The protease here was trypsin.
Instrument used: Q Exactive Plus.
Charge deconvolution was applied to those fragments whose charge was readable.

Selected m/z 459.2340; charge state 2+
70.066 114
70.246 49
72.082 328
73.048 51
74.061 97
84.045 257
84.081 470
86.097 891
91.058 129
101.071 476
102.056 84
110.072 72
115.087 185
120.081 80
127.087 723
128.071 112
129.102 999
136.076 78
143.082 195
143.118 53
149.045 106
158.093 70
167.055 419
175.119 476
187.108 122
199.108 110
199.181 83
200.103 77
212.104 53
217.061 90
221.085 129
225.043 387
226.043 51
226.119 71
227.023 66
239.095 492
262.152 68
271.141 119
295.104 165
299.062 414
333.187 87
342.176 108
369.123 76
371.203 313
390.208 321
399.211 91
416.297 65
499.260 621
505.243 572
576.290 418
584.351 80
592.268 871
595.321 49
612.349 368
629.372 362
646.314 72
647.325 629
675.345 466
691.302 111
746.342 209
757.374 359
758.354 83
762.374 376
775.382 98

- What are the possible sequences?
  AAQAAGSWR
ID confidence: confident, 99%
Could also be: none in contention

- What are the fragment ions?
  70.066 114 unassigned
70.246 49 unassigned
72.082 328 unassigned
73.048 51 unassigned
74.061 97 unassigned
84.045 257 immonium Q-NH3
84.081 470 unassigned
86.097 891 unassigned
91.058 129 unassigned
101.071 476 immonium Q
102.056 84 unassigned
110.072 72 unassigned
115.087 185 a2
120.081 80 unassigned
127.087 723 unassigned
128.071 112 unassigned
129.102 999 unassigned
136.076 78 unassigned
143.082 195 b2
143.118 53 unassigned
149.045 106 unassigned
158.093 70 y1-NH3
167.055 419 unassigned
175.119 476 y1
187.108 122 unassigned
199.108 110 unassigned
199.181 83 unassigned
200.103 77 internal AAG
212.104 53 unassigned
217.061 90 unassigned
221.085 129 unassigned
225.043 387 unassigned
226.043 51 unassigned
226.119 71 unassigned
227.023 66 unassigned
239.095 492 unassigned
262.152 68 unassigned
271.141 119 b3
295.104 165 unassigned
299.062 414 unassigned
333.187 87 unassigned
342.176 108 b4
369.123 76 unassigned
371.203 313 unassigned
390.208 321 unassigned
399.211 91 unassigned
416.297 65 unassigned
499.260 621 unassigned
505.243 572 unassigned
576.290 418 y5
584.351 80 unassigned
592.268 871 unassigned
595.321 49 unassigned
612.349 368 unassigned
629.372 362 unassigned
646.314 72 unassigned
647.325 629 y6
675.345 466 unassigned
691.302 111 unassigned
746.342 209 unassigned
757.374 359 y7-H2O
758.354 83 y7-NH3
762.374 376 unassigned
775.382 98 y7

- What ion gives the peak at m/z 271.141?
  m/z 271.141 is assigned as b3, that is, the first 3 residues (AAQ), charge 1+.

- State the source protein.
  Aliphatic amidase expression-regulating protein (amiC, P27017), residues 299 to 307.

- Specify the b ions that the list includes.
  b2, b3 and b4.

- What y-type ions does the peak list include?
  y1, y5, y6 and y7.